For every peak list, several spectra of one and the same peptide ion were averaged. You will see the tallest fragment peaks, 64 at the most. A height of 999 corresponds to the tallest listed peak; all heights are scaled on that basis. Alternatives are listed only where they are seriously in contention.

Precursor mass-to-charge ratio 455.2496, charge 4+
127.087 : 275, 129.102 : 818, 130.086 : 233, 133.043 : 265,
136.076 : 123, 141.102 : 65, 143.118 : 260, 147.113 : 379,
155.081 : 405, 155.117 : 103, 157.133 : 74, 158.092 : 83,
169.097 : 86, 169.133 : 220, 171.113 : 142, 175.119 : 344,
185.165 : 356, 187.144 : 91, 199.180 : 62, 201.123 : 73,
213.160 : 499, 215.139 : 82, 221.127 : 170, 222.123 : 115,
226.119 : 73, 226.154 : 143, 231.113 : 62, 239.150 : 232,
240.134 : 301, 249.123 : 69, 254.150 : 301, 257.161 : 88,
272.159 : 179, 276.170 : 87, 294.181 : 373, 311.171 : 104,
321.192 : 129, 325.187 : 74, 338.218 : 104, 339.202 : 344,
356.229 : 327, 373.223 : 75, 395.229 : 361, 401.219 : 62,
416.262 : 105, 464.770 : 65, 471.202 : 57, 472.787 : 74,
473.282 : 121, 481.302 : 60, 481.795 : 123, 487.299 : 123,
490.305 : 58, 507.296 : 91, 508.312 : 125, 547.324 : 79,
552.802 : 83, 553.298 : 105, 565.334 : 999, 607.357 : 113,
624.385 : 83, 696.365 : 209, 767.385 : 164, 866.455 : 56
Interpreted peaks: y1 (147.113), y2 (294.181), y3 (395.229), y4 (508.312), y5 (565.334), b2 (257.161), b3 (356.229), b9^2 (481.795), y1-18 (129.102), y1-17 (130.086), y2-18 (276.170), y4-18 (490.305), y5-18 (547.324), b2-18 (239.150), b2-17 (240.134), b3-18 (338.218), b3-17 (339.202), b5-17 (507.296), b5-17^2 (254.150), b8-17^2 (416.262), b9-18^2 (472.787), b9-17^2 (473.282), b10-18^2 (552.802), b10-17^2 (553.298), internal PA-28 (141.102), internal GL-28 (143.118), internal PA (169.097), internal GL (171.113), internal LT-28 (187.144), internal LT (215.139), internal TF-28 (221.127), internal KP (226.154), internal TF-18 (231.113), internal TF (249.123), internal GLT (272.159), internal PVN (311.171), internal PVNC(+57.02) (471.202), internal PAKPVN (607.357), immonium C(cam) (133.043)
Shortlist:
1) QKVPAKPVNC(+57.02)MGLTFK (0.99)
Modified residues: carbamidomethylation on C10
Molecular formula: C81H136N22O21S2
Calculated monoisotopic mass: 1816.9692 Da
Share of listed intensity explained: 67%

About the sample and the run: Sample origin: Escherichia coli. The data were collected using HCD fragmentation.